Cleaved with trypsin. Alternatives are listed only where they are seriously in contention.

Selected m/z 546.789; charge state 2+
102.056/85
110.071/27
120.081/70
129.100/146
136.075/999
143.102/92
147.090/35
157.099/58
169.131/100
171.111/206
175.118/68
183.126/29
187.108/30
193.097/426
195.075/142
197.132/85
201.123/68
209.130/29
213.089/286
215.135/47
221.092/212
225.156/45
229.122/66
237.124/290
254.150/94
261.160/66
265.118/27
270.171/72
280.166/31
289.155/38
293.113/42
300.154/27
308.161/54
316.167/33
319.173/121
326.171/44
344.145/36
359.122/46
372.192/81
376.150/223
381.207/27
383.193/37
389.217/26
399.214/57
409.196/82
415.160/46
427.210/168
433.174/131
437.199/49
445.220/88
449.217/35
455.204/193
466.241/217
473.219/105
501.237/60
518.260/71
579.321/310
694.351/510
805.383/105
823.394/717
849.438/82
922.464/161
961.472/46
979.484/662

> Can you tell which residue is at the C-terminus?
Arginine (R)

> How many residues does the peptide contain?
Residue count: 10.

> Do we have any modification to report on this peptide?
Yes, it is modified: deamidation on Q4.

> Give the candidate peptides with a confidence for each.
LGVQ[Deamidated]DLFGSR (firm, 99%)

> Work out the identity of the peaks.
823.394 -> y7, 979.484 -> y9, 694.351 -> y6, 579.321 -> y5, 466.241 -> y4, 171.111 -> b2, 922.464 -> y8, 319.173 -> y3, 805.383 -> y7-H2O, 120.081 -> immonium F, 175.118 -> y1, 961.472 -> y9-H2O, 344.145 -> int VQ[Deamidated]D, 449.217 -> y4-NH3

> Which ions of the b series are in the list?
b2.

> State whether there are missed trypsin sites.
There are none.

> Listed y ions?
y1, y3, y4, y5, y6, y7, y8 and y9.

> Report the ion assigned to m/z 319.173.
The annotation at m/z 319.173 is y3, which stands for the last 3 residues (GSR), charge 1+.